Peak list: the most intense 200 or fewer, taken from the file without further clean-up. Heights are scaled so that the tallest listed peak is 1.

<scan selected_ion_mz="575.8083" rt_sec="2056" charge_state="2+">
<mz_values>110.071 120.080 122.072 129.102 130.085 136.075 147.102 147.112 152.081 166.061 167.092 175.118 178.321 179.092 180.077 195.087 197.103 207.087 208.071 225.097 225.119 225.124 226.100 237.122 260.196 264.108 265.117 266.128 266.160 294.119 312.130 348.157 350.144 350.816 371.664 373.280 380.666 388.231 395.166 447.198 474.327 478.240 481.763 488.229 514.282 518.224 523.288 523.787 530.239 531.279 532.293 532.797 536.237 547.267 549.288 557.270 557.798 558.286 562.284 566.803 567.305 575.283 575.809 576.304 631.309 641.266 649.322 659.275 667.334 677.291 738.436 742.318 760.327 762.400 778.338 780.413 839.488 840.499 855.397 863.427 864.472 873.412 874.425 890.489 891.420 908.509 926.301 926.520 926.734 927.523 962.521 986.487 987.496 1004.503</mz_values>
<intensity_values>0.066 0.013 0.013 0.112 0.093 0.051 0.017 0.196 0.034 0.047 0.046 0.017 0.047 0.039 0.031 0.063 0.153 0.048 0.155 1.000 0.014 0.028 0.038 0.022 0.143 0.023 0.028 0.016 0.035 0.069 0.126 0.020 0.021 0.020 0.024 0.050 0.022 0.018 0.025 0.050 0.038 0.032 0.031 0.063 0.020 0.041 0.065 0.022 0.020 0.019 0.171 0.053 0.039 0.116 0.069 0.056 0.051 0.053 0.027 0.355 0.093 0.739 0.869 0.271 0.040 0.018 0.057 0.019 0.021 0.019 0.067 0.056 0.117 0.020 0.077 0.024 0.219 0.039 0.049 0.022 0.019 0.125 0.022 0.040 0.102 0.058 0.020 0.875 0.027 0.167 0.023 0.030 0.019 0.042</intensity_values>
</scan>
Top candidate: SHSTYTTLLK (0.99)
Elemental formula: C51H83N13O17
Mass error: -0.8 ppm
Bond coverage: 8 of 9
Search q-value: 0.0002
Peak identities:
110.071 → H immonium
129.102 → y1-H2O
130.085 → y1-NH3
136.075 → Y immonium
147.112 → y1
197.103 → a2
207.087 → b2-H2O
225.097 → b2
226.100 → b2+i
237.122 → TY-CO internal
260.196 → y2
265.117 → TY internal
294.119 → b3-H2O
312.130 → b3
373.280 → y3
380.666 → b7-H2O^2
395.166 → b4-H2O
474.327 → y4
523.288 → y9-H2O^2
523.787 → y9-H2O^2+i
532.293 → y9^2
532.797 → y9^2+i
566.803 → prec-H2O^2
567.305 → prec-H2O^2+i
575.809 → prec^2
659.275 → b6-H2O
677.291 → b6
738.436 → y6
760.327 → b7-H2O
778.338 → b7
839.488 → y7
863.427 → a8
873.412 → b8-H2O
891.420 → b8
908.509 → y8-H2O
926.520 → y8
927.523 → y8+i
986.487 → b9-H2O
987.496 → b9-H2O+i
1004.503 → b9

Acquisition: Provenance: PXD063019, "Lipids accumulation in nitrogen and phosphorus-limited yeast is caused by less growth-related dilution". Species listed for the study: Yarrowia lipolytica and Rhodotorula toruloides. Experimental condition: strain: IFO0880; material: cells; method: label-free data-dependent acquisition, Orbitrap Fusion Lumos. The enzyme used for digestion was trypsin. Fragmented by HCD.